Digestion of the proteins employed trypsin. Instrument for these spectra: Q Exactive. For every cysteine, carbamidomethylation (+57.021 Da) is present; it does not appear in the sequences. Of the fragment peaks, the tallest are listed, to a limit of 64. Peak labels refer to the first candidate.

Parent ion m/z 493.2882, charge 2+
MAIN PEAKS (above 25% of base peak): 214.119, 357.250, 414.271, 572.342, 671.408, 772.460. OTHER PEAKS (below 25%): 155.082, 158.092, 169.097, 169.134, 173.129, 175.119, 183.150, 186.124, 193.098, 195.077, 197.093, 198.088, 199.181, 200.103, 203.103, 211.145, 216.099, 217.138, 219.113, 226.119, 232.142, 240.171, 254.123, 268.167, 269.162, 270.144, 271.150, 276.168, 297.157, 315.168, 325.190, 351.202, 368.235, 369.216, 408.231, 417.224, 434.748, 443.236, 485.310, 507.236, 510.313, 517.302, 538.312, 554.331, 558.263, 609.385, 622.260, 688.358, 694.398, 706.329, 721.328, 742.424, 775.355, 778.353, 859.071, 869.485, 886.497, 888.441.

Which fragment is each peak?
y3 +PLK (357.25), y4 +G (414.27), y5 +A (485.31), y6 +S (572.34), y7 +V (671.41), y8 +T (772.46), y9 +N (886.50), b2 +VN (214.12), b3 +T (315.17), y6-18 (554.33), y9-17 (869.49), y9-18^2+ (434.75), b2-17 (197.09), b3-18 (297.16), a2 (186.12), internal GP (155.08), internal PL-28 (183.15), internal NT-18 (198.09), internal PL (211.15), internal NT (216.10), internal AGP (226.12), internal GPL (268.17)

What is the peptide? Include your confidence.
VNTVSAGPLK (high)

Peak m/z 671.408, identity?
The annotation at m/z 671.408 is y7, which stands for the last 7 residues (VSAGPLK), charge 1+.

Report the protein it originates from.
Enoyl-reductase [NADH] (EAR1, B8BXA1, Thalassiosira pseudonana), residues 221 to 230.